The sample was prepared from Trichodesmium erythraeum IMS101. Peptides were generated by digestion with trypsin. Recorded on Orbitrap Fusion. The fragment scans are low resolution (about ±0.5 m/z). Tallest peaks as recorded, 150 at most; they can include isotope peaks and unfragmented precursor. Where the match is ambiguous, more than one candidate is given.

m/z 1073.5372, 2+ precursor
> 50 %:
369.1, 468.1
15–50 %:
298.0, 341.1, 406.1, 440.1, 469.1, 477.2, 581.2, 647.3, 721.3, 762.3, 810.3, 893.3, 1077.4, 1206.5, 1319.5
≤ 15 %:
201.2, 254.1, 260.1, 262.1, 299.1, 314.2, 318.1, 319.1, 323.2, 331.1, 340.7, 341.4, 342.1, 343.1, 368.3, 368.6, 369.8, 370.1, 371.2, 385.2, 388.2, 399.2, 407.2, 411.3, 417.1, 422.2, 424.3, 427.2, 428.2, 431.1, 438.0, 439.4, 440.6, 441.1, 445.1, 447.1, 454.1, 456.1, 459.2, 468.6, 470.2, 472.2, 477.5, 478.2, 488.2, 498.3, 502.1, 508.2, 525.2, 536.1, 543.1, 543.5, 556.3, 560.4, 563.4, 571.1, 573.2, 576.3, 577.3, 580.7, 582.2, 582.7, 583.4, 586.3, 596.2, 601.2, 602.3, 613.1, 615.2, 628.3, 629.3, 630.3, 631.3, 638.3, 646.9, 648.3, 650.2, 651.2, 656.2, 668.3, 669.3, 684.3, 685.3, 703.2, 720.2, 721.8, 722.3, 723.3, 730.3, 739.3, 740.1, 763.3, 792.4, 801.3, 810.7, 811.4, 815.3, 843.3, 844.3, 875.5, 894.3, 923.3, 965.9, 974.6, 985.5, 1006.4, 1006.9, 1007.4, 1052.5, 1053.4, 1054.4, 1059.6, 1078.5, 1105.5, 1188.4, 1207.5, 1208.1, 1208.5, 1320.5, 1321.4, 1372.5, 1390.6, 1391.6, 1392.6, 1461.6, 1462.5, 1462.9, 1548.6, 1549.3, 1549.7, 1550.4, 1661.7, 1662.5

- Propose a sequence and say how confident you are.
  QADAVLSAALEAIMDAVASGDK [confident, 99%]

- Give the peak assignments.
  468.1 b5-NH3
369.1 b4-NH3
581.2 b6-NH3
477.2 y5
406.1 y4
1077.4 y11
810.3 b9-NH3
762.3 y8
893.3 y9
1206.5 y12
647.3 y7
298.0 b3-NH3
1319.5 y13
1006.4 y10
1207.5 y12 isotope
576.3 y6
1548.6 y16
1320.5 y13 isotope
1078.5 y11 isotope
582.2 b6-NH3 isotope
894.3 y9 isotope
668.3 b7-NH3
1390.6 y14
1461.6 y15
319.1 y3
648.3 y7 isotope
739.3 b8-NH3
262.1 y2
1462.5 y15 isotope
459.2 y5-H2O
763.3 y8 isotope
629.3 y7-H2O
669.3 b7-NH3 isotope
407.2 y4 isotope
685.3 b7
388.2 y4-H2O
1372.5 y14-H2O
1052.5 b11-NH3
1188.4 y12-H2O

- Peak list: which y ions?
  y2, y3, y4, y5, y6, y7, y8, y9, y10, y11, y12, y13, y14, y15 and y16.

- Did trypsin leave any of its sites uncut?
  There are none.

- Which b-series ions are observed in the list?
  b7.

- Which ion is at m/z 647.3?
  Ion y7 is the peak at m/z 647.3: the last 7 residues (AVASGDK), charge 1+.